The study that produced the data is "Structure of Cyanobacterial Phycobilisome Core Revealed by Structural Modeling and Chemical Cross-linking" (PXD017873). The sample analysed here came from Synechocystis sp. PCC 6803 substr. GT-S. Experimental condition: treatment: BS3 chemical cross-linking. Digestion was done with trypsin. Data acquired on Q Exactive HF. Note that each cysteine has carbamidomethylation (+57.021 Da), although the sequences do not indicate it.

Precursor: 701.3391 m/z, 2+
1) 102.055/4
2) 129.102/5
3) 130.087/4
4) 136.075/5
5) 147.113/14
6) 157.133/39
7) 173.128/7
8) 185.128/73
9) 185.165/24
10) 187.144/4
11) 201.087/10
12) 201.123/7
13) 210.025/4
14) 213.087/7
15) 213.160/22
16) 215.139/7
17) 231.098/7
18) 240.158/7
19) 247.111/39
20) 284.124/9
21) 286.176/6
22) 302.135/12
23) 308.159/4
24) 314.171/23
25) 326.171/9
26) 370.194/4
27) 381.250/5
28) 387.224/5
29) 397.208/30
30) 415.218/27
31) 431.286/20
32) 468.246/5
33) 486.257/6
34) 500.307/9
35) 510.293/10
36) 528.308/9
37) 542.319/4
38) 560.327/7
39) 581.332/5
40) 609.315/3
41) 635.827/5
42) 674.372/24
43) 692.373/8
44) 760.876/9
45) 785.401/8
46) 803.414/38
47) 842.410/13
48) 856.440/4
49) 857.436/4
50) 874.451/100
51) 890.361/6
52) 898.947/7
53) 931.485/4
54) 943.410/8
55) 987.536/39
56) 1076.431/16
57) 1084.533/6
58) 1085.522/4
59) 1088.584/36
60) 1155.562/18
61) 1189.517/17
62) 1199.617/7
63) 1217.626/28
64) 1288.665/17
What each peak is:
102.055: imm. E
185.165: a2+
213.160: b2+
247.111: y2+
890.361: y8+
1076.431: y10+
1084.533: b10+
1155.562: b11+
1189.517: y11+
Candidate: IVIGEGERDDAPM (confidence 0.50)
Precursor neutral mass: 1400.664 Da